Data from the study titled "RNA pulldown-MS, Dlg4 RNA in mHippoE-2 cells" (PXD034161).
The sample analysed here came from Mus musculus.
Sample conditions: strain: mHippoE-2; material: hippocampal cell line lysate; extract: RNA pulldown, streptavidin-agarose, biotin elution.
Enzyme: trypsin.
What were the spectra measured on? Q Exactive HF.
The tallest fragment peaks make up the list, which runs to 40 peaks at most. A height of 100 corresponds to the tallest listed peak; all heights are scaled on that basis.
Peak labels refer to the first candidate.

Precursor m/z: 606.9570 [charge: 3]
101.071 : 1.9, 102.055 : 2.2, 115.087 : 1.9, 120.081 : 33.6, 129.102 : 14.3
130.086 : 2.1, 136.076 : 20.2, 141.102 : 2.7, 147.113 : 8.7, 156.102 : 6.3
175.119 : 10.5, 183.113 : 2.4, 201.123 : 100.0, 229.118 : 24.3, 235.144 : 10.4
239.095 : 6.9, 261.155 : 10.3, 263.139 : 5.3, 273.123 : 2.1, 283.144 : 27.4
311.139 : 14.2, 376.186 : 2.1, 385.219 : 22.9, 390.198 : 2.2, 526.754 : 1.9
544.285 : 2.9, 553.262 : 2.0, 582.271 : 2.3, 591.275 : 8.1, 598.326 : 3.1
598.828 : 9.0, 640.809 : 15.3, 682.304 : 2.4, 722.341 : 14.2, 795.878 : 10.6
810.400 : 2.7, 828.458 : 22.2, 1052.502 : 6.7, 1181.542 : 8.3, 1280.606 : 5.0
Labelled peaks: y1 147.113, y2 261.155, y3 390.198, y4 553.262, y5 682.304, y6 810.400, y8 1052.502, y8++ 526.754, y9 1181.542, y9++ 591.275, y10 1280.606, y10++ 640.809, y11++ 722.341, y12++ 795.878, b2 229.118, b3 376.186, y1-H2O 129.102, y1-NH3 130.086, y9-H2O++ 582.271, a2 201.123, YV-CO internal 235.144, YV internal 263.139, FY-CO internal 283.144, FY internal 311.139, imm. Q 101.071, imm. E 102.055, imm. F 120.081, imm. Y 136.076
Peptide: DIFYVENQKEYENK (confidence 0.99)
Formula: C82H119N19O28 | Bond coverage: 11 of 13 | Observed mass: 1817.849 Da | Residues whose order the peaks leave open: D1-I2, N7-Q8